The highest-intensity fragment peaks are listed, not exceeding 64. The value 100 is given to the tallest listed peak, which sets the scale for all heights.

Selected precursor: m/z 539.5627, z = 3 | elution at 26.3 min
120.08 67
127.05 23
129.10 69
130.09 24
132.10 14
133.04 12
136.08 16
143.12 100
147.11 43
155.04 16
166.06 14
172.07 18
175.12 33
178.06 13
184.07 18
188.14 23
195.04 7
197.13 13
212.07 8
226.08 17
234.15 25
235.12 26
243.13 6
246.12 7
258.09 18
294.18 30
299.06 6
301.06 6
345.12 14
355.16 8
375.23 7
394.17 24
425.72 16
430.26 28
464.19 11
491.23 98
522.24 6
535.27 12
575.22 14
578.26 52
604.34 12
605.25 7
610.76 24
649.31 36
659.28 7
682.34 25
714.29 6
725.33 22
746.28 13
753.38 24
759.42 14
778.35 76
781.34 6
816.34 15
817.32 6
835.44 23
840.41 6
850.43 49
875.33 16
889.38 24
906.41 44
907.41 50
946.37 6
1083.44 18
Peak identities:
| m/z | ion |
|---|---|
| 147.11 | y1 |
| 234.15 | y2 |
| 394.17 | y3 |
| 491.23 | y4 |
| 246.12 | y4++ |
| 578.26 | y5 |
| 725.33 | y6 |
| 1083.44 | y9 |
| 610.76 | y10++ |
| 659.28 | y11++ |
| 172.07 | b2 |
| 129.10 | y1-H2O |
| 130.09 | y1-NH3 |
| 714.29 | y12-H2O++ |
| 155.04 | b2-NH3 |
| 746.28 | b7-NH3 |
| 875.33 | b8-NH3 |
| 345.12 | int. SPC[Carbamidomethyl] |
| 464.19 | int. PHND |
| 120.08 | imm. F |
| 133.04 | imm. C(cam) |
Proposed peptide: GNQPHNDEFSPC[Carbamidomethyl]SK (99%)
PTMs: carbamidomethylation on C12 | Chemical formula: C66H97N21O25S | Mass error: -1.4 ppm | Matched intensity: 39% | Cleavages seen: 10 of 13 | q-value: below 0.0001 | From protein: ADAM10 (MEDL_12930, A0A8S3QYU6) | Protein positions: 494-507 | Taxon: Mytilus edulis | Neutral mass: 1615.666 Da | Residues the ladder does not order: G1-N2, N6-E8

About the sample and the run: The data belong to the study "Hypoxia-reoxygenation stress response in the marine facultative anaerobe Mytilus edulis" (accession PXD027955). The origin of the sample is Mytilus edulis. Experimental condition: material: digestive gland mitochondria; extract: phosphoprotein enrichment; treatment: hypoxia-reoxygenation (10 min anoxia, 15 min reoxygenation). Proteolytic enzyme: trypsin. The measurements were made on Q Exactive.